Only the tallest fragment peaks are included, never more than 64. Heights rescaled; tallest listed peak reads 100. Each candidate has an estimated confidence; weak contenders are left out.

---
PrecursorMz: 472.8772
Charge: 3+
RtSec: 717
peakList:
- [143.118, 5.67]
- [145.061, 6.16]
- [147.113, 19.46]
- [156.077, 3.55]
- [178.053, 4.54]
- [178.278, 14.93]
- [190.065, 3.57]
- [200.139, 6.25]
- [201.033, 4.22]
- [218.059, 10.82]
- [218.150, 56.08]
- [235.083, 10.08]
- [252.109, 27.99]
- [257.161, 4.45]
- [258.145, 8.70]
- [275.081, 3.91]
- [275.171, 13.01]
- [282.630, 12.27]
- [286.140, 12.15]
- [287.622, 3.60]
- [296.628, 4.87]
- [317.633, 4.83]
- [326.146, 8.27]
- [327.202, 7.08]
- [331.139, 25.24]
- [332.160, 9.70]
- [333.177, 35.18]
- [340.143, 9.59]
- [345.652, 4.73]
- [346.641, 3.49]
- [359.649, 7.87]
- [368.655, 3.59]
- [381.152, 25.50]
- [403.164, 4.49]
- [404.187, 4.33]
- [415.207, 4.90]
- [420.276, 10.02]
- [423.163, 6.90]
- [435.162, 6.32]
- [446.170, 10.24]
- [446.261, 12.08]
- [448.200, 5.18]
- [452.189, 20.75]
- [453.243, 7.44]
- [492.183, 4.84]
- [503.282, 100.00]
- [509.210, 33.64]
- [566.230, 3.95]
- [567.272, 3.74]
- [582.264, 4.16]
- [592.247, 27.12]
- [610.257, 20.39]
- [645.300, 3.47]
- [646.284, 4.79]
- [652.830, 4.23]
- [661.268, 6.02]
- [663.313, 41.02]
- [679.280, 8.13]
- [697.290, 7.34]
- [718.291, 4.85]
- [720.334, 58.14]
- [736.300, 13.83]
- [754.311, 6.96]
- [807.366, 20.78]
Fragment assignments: y1 +K at 147.113 | y2 +A at 218.150 | y3 +D at 333.177 | y4 +I at 446.261 | y5 +G at 503.282 | y6 +C(+57.02) at 663.313 | y6^2 at 332.160 | y7 +G at 720.334 | y8 +S at 807.366 | y8^2 at 404.187 | b2 +NH at 252.109 | b3 +E at 381.152 | b4 +A at 452.189 | b5 +G at 509.210 | b6 +T at 610.257 | b7 +S at 697.290 | b8 +G at 754.311 | y2-H2O at 200.139 | y6-H2O at 645.300 | y6-NH3 at 646.284 | b2-NH3 at 235.083 | b4-NH3 at 435.162 | b5-NH3 at 492.183 | b6-H2O at 592.247 | b6-H2O^2 at 296.628 | b7-H2O at 679.280 | b7-H2O^2 at 340.143 | b8-H2O at 736.300 | b8-H2O^2 at 368.655 | a6 at 582.264 | int(SG) at 145.061 | int(GC(+57.02)-CO) at 190.065 | int(GC(+57.02)) at 218.059 | int(GC(+57.02)G) at 275.081 | int(GID) at 286.140 | int(C(+57.02)GID) at 446.170
Sequence: NHEAGTSGC(+57.02)GIDAK (almost certain)
Modifications: carbamidomethylation on C9
Elemental formula: C55H89N19O23S
Error: -0.1 ppm
Matched intensity: 77%
Backbone bonds with an ion: 12 of 13
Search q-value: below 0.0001
From protein: Centrosomal protein of 170 kDa (CEP170, Q5SW79)
Residues: 204-217
Measured neutral mass: 1415.610 Da
Residues whose order the peaks leave open: N1-H2

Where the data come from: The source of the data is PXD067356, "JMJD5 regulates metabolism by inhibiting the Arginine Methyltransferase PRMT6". Species in the dataset: Homo sapiens and Mus musculus. Experimental condition: genotype: JMJD5 catalytically dead mutant. The proteins underwent trypsin digestion. Instrument and fragmentation method: Orbitrap Fusion Lumos, HCD.